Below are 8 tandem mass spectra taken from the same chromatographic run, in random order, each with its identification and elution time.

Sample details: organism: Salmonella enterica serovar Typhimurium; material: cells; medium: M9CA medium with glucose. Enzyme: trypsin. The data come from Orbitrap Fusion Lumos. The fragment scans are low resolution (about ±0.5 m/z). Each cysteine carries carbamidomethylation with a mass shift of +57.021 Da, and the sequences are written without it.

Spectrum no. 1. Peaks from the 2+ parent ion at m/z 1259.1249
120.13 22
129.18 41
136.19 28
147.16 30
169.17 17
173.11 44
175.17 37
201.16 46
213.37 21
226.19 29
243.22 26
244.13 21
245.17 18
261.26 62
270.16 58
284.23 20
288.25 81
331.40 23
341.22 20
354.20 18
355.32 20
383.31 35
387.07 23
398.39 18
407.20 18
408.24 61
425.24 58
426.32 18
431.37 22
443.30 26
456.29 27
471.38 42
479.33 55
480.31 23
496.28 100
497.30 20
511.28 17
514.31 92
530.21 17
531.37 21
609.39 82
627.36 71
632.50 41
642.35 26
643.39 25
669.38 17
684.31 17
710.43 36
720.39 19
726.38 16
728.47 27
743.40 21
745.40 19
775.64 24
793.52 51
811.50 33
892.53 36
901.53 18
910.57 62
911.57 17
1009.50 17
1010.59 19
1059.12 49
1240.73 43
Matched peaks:
- y1 +K, 147.16
- y2 +N, 261.26
- y3 +F, 408.24
- y4 +A, 479.33
- y5 +Y, 642.35
- y6 +T, 743.40
- y8 +GT, 901.53
- y17++, 1010.59
- y18++ +P, 1059.12
- b2 +SI, 201.16
- b3 +S, 288.25
- y1-H2O, 129.18
- y2-H2O, 243.22
- y6-NH3, 726.38
- b3-H2O, 270.16
- b4-H2O, 383.31
- a2, 173.11
- F immonium, 120.13
- Y immonium, 136.19
Peptide: SISIPDQDRFWLSAGTTYAFNK, probability 0.99
RT: 89.1 min

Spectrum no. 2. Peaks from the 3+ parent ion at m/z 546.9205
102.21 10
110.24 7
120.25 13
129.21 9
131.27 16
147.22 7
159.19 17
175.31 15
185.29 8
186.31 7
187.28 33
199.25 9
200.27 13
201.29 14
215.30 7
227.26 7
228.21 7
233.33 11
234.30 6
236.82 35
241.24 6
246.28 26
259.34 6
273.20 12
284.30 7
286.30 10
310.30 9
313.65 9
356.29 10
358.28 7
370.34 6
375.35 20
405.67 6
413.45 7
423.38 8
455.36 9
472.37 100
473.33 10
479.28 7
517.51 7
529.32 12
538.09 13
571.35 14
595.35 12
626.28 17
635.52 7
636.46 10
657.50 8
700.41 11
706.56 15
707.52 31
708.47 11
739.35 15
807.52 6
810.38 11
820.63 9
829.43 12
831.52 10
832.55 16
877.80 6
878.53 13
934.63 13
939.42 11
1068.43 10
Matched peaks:
- y1 +R, 175.31
- y2 +A, 246.28
- y3 +E, 375.35
- y4 +P, 472.37
- y4++, 236.82
- y5 +V, 571.35
- y5++, 286.30
- y6 +E, 700.41
- y7 +E, 829.43
- b4, 479.28
- b5 +M[Oxidation], 626.28
- b6 +L, 739.35
- b7 +A, 810.38
- b7++, 405.67
- b8 +E, 939.42
- b9 +E, 1068.43
- y3-NH3, 358.28
- F immonium, 120.25
- y4 iso1, 473.33
Peptide: SPFM[Oxidation]M[Oxidation]LAEEVPEAR, probability 0.99
RT: 69.9 min

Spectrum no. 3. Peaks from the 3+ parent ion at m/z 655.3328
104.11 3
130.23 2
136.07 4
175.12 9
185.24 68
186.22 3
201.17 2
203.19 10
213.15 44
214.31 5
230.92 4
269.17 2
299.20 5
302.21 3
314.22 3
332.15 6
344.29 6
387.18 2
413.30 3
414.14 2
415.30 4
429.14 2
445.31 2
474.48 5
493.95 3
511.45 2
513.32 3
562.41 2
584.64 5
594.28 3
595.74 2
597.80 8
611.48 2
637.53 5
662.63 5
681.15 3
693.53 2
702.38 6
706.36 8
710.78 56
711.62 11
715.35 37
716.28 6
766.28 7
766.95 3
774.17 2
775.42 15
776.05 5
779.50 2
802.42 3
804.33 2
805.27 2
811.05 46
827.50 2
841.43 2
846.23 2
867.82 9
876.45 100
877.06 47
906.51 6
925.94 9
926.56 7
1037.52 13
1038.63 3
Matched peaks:
- y1 +R, 175.12
- y6, 715.35
- y8++ +RD, 493.95
- y9++ +H, 562.41
- y10++ +A, 597.80
- y11++ +E, 662.63
- y12++ +P, 710.78
- y13++ +E, 775.42
- y14++ +A, 811.05
- y15++ +M, 876.45
- y16++ +V, 925.94
- b2 +LV, 213.15
- b3 +M, 344.29
- b4 +A, 415.30
- b8, 841.43
- a2, 185.24
- y15-H2O++ or y15-NH3++, 867.82
- M immonium, 104.11
- y6 iso1, 716.28
Peptide: LVMAEPEAHRDPLAMQR, probability 0.99
RT: 57.1 min

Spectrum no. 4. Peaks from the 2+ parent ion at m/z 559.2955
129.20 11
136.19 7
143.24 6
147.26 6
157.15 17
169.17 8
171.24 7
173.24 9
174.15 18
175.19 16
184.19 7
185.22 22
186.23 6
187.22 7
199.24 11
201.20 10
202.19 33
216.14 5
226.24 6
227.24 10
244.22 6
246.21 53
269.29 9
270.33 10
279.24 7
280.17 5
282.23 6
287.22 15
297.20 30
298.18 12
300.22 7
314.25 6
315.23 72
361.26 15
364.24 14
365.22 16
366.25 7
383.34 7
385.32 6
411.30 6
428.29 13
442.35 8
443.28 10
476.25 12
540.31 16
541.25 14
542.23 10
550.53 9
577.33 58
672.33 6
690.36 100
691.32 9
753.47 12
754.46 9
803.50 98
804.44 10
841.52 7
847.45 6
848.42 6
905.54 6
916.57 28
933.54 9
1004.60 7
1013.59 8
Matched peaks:
- y1 +R, 175.19
- y2 +A, 246.21
- y3 +D, 361.26
- y4 +D, 476.25
- y5 +T, 577.33
- y6 +L, 690.36
- y7 +L, 803.50
- y8 +L, 916.57
- b2 +NS, 202.19
- b3 +L, 315.23
- b4 +L, 428.29
- y1-H2O, 157.15
- y6-H2O, 672.33
- b2-H2O, 184.19
- b2-NH3, 185.22
- b3-H2O, 297.20
- b4-NH3, 411.30
- a2, 174.15
- a3, 287.22
- precursor-H2O++, 550.53
- y6 iso1, 691.32
- y7 iso1, 804.44
Peptide: NSLLLTDDAR, probability 0.99
RT: 48.1 min

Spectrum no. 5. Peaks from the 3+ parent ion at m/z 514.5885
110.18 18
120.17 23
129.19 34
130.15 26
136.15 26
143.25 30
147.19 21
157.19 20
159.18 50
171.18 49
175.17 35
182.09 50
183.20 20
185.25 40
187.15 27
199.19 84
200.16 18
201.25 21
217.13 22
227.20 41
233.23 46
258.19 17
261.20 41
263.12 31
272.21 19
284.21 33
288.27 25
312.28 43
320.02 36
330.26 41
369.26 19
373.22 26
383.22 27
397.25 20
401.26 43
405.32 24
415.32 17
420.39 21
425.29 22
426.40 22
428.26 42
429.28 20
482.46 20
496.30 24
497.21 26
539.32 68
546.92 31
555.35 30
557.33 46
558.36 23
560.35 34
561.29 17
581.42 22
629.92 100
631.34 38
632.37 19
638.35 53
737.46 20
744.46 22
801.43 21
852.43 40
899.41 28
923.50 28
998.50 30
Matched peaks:
- y1 +R, 175.17
- y2 +H, 312.28
- y3 +L, 425.29
- y4 +N, 539.32
- y5 +V, 638.35
- y6 +V, 737.46
- y6++, 369.26
- y7 +D, 852.43
- y8 +A, 923.50
- y9++ +W, 555.35
- b2 +DM[Oxidation], 263.12
- b3 +G, 320.02
- H immonium, 110.18
- W immonium, 159.18
Peptide: DM[Oxidation]GIWADVVNLHR, probability 0.99
RT: 75.6 min

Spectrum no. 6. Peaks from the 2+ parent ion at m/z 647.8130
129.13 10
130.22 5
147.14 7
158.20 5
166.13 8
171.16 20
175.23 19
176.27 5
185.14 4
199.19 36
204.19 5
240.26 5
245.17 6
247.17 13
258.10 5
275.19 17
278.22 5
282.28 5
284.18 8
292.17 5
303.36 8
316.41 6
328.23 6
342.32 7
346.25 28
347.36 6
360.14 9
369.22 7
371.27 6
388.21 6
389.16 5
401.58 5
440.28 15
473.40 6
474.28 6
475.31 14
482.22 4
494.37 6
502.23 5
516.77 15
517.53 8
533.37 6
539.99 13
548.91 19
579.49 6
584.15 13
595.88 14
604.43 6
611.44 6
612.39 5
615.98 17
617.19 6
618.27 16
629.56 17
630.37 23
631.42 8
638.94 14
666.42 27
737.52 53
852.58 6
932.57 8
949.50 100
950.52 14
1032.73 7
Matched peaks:
- y1 +R, 175.23
- y3 +GA, 303.36
- y4 +H, 440.28
- y6 +PE, 666.42
- y7 +A, 737.52
- y7++, 369.22
- y8 +D, 852.58
- y9 +P, 949.50
- y9++, 475.31
- y10++ +M[Oxidation], 548.91
- b2 +VV, 199.19
- b3 +M[Oxidation], 346.25
- y1-NH3, 158.20
- y9-NH3, 932.57
- y10-H2O++, 539.99
- b3-H2O, 328.23
- b6-H2O, 611.44
- a2, 171.16
- precursor-H2O++, 638.94
- y9 iso1, 950.52
Peptide: VVM[Oxidation]PDAPEHGAR, probability 0.99
RT: 32.1 min

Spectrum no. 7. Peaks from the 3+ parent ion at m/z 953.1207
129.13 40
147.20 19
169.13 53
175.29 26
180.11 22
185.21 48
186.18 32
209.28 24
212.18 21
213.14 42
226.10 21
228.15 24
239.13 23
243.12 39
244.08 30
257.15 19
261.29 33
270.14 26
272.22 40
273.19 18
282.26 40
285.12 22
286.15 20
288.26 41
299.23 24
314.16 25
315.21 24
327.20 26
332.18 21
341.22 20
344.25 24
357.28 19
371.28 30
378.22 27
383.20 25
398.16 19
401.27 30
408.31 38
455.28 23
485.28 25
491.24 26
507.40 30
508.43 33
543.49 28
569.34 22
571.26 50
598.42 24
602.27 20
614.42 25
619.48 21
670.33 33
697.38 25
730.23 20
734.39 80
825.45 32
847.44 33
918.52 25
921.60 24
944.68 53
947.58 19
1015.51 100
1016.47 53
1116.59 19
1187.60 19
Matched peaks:
- y1 +K, 147.20
- y2 +N, 261.29
- y3 +M[Oxidation], 408.31
- y4 +Y, 571.26
- y5 +Y, 734.39
- y6 +I, 847.44
- y7 +A, 918.52
- y8 +P, 1015.51
- y8++, 508.43
- y9 +T, 1116.59
- y10 +A, 1187.60
- b2 +VI, 213.14
- b3 +N, 327.20
- b4 +Q, 455.28
- b5 +N, 569.34
- b6 +Q, 697.38
- b7 +Q, 825.45
- b9++ +LM[Oxidation], 543.49
- y1-H2O, 129.13
- y2-H2O, 243.12
- a2, 185.21
- a3, 299.23
- y8 iso1, 1016.47
Peptide: VINQNQQLM[Oxidation]DDLGANATPAIYYM[Oxidation]NK, probability 0.99
RT: 69.2 min

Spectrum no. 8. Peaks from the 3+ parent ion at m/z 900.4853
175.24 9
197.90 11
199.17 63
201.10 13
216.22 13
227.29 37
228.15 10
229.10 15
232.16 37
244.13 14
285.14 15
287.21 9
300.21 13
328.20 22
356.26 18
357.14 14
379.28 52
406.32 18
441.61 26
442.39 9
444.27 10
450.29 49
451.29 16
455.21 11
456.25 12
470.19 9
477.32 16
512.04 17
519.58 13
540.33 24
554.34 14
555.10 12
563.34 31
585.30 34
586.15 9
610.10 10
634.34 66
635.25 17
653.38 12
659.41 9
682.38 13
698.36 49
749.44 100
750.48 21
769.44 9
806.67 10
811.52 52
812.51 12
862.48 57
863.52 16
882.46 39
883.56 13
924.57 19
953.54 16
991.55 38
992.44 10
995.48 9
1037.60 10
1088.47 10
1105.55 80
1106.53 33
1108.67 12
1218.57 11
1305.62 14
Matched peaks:
- y1 +R, 175.24
- y2 +G, 232.16
- y3 +F, 379.28
- y4 +A, 450.29
- y5 +L, 563.34
- y6 +A, 634.34
- y7 +D, 749.44
- y8 +I, 862.48
- y9 +E, 991.55
- y10 +N, 1105.55
- y11 +L, 1218.57
- y11++, 610.10
- y12 +S, 1305.62
- b2 +IL, 227.29
- b4 +PM, 455.21
- b5 +V, 554.34
- b6 +Q, 682.38
- b7 +E, 811.52
- b8 +I, 924.57
- b9 +L, 1037.60
- b10 +A, 1108.67
- b14++, 698.36
- a2, 199.17
- y12++ or b13-H2O++, 653.38
- y4 iso1, 451.29
- y6 iso1, 635.25
- y7 iso1, 750.48
- b7 iso1, 812.51
- y8 iso1, 863.52
- y9 iso1, 992.44
- y10 iso1, 1106.53
Peptide: ILPMVQEILAASGASLNEIDALAFGR, probability 0.99
RT: 146.9 min